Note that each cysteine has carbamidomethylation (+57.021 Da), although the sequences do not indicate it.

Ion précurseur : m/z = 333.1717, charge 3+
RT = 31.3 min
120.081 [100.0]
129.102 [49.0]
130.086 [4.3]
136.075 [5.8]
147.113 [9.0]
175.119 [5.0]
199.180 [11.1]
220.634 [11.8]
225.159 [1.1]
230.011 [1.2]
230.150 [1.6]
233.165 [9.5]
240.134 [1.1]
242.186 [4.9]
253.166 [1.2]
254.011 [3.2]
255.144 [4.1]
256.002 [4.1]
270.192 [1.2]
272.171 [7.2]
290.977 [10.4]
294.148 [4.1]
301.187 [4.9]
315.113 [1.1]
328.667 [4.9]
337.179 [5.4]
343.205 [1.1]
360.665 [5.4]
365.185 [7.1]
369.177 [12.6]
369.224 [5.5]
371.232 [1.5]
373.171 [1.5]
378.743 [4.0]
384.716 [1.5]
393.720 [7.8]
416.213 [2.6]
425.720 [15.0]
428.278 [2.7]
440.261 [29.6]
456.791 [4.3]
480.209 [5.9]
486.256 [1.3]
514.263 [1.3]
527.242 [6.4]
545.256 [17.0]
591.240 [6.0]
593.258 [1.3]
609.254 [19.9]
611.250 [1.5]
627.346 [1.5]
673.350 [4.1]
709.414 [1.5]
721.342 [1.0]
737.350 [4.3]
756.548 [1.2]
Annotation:
147.11	y_1 +K
294.15	y_2 +M[+15.9949]
365.19	y_3 +A
480.21	y_4 +D
609.25	y_5 +E
737.35	y_6 +K
369.18	y_6(2+)
425.72	y_7(2+) +L
129.10	y_1-H2O
130.09	y_1-NH3
230.15	y_2-CH4SO
301.19	y_3-CH4SO
416.21	y_4-CH4SO
545.26	y_5-CH4SO
591.24	y_5-H2O
673.35	y_6-CH4SO
337.18	y_6-CH4SO(2+)
360.67	y_6-NH3(2+)
393.72	y_7-CH4SO(2+)
233.17	a_2
242.19	internal-LK
373.17	internal-KED
486.26	internal-LKED
120.08	imm. F
Suggested sequence: FLKEDAM[+15.9949]K
Reliability: secure, 99%
Chemical formula: C44H72N10O14S
Mass error: -1.7 ppm
Share of listed intensity explained: 68%
Protein: MHC class I polypeptide-related sequence A (MICA, Q29983)
Position in protein: 168-175
Measured neutral mass: 996.493 Da

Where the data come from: Sample source (organism): Homo sapiens. How were the ions fragmented? By HCD.